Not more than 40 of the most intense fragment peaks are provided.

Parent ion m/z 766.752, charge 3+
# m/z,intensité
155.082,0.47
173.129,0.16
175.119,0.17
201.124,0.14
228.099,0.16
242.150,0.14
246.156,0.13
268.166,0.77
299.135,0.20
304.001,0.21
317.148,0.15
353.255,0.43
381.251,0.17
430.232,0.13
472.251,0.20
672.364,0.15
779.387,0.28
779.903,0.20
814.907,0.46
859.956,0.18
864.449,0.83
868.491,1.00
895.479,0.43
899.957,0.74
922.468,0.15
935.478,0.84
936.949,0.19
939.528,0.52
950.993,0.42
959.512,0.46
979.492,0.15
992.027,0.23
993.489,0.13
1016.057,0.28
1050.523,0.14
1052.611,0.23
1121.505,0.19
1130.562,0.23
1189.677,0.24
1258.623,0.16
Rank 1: GPLIQAEDTALHLAPVSIPEAR [secure]
Modified residues: none | Molecular formula: C102H168N28O32 | Calculated monoisotopic mass: 2297.2379 Da | Intensity explained: 54% | Cleavages seen: 13 of 21 | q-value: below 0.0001 | Source protein: Microtubule associated protein 1A (MAP1A, A0A3Q1M9Z4) | Organism: Bos taurus | Neutral mass: 2297.234 Da | Order not fixed by the main ion series: G1-P2, E7-L11, P15-V16, S17-I18, P19-E20
Annotation:
175.119 y1
246.156 y2
472.251 y4
672.364 y6
868.491 y8
939.528 y9
1052.611 y10
1189.677 y11
859.956 y16^2
895.479 y17^2
959.512 y18^2
1016.057 y19^2
155.082 b2
268.166 b3
381.251 b4
950.993 y18-17^2
353.255 a4
173.129 internal SI-28
201.124 internal SI
242.150 internal IQ

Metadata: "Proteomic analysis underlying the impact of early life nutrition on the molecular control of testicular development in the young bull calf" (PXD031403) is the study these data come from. organism=Bos taurus. Recorded for this sample: material: testes parenchyma. Proteins were cut into peptides with trypsin. Fragmentation: HCD; instrument: Q Exactive.